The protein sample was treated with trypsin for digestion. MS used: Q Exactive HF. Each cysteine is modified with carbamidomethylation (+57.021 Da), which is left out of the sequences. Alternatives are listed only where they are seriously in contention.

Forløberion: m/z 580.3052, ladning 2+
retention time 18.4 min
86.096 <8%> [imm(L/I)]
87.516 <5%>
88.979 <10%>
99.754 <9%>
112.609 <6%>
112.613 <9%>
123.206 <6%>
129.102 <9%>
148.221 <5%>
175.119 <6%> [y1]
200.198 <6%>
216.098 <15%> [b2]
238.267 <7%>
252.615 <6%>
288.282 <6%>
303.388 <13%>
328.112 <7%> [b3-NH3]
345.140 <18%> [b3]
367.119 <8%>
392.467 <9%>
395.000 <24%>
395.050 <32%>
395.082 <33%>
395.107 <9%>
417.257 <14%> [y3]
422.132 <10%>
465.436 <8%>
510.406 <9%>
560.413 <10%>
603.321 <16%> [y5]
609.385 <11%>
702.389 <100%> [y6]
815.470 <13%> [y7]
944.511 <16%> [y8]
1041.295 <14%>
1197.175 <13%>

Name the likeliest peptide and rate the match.
TNEIVADNKR (prob. 99%)

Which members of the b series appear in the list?
b2 and b3.

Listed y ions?
y1, y3, y5, y6, y7 and y8.